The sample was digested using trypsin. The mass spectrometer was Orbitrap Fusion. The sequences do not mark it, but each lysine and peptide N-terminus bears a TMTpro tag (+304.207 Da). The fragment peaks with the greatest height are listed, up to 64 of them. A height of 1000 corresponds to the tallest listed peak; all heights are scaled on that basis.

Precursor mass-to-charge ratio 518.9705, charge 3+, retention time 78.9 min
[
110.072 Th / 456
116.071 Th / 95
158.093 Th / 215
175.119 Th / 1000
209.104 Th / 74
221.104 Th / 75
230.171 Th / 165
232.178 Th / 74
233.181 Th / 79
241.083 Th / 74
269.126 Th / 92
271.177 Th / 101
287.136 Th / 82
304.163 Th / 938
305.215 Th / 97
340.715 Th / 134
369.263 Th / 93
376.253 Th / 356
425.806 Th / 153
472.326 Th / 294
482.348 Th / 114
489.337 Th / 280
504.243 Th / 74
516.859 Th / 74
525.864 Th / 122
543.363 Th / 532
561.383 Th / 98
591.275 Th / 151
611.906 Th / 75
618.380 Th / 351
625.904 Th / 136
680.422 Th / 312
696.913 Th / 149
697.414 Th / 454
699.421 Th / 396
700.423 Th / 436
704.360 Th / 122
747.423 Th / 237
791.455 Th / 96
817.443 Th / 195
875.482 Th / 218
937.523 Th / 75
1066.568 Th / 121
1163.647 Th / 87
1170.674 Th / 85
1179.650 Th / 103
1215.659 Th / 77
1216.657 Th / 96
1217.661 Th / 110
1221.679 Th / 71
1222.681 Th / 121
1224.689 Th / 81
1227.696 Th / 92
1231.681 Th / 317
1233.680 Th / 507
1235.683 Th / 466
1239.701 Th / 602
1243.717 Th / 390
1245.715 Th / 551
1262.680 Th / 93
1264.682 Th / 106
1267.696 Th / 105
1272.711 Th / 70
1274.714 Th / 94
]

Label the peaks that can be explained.
175.119 y1 +R; 472.326 y4 +ALL; 543.363 y5 +A; 680.422 y6 +H; 340.715 y6^2+; 937.523 y8 +EQ; 1066.568 y9 +E; 1179.650 y10 +I; 376.253 b1 +A; 489.337 b2 +I; 618.380 b3 +E; 747.423 b4 +E; 875.482 b5 +Q; 1267.696 b9; 158.093 y1-NH3; 271.177 y2-NH3; 791.455 y7-NH3; 1239.701 a9; 110.072 imm(H); 305.215 tag ion

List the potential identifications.
AIEEQHAALLR - firm, 99%
Probable second peptide in the scan: KLLSAEER (3+, m/z 518.65): 304.163 y2; 504.243 y4; 591.275 y5; 704.360 y6; 817.443 y7